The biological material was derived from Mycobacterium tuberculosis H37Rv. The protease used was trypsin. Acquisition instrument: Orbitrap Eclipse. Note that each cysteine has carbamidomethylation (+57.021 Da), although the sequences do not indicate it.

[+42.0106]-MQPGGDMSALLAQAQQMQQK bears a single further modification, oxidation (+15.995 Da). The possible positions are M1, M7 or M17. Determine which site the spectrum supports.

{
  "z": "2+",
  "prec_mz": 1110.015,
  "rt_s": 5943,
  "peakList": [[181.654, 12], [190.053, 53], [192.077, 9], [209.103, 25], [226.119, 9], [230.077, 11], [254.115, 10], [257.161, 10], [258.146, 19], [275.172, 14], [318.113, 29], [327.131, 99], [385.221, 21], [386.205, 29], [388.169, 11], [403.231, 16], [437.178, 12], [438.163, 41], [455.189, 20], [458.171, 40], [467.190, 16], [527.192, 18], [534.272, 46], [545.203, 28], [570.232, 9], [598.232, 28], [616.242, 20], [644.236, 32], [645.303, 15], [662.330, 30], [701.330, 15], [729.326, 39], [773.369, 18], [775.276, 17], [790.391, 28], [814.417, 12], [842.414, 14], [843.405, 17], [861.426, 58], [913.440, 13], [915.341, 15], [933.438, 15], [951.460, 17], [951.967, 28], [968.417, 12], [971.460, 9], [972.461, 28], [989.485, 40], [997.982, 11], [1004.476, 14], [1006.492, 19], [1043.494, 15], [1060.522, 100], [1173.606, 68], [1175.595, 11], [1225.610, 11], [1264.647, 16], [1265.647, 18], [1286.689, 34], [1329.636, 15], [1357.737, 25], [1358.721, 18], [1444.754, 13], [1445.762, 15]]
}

The site is M1, and the peptide is written [+42.0106]-M[+15.9949]QPGGDMSALLAQAQQMQQK. M1 accounts for b1 at 190.053, b2 at 318.113 and b6 at 644.236, which M7 cannot do. When tested against y7 at 861.426, y9 at 1060.522 and y10 at 1173.606, the placement at M1 holds and the placement at M17 does not.

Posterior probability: 99%
Annotated peaks: y9 1060.522, int PGGD 327.131, y10 1173.606, y7 861.426, b1 190.053, y4 534.272, y8 989.485, int PGGDM 458.171, y11 1286.689, b6 644.236, y5 662.330, y3-NH3 386.205, b2 318.113, y8-NH3 972.461, y18++ iso1 951.967, y6 790.391, int PGGDMS 545.203, y12 1357.737, y3-H2O 385.221, a6 616.242, y19-H2O++ 1006.492, y2-NH3 258.146, y6-NH3 773.369, y18++ 951.460, b7 775.276, y3 403.231, y5-NH3 645.303, b9-H2O 915.341, y13 iso1 1445.762, y9-NH3 1043.494, y2 275.172, y13 1444.754, int GGD 230.077, int QQM 388.169, y2-H2O 257.161, b2-CH4SO 254.115, int QP 226.119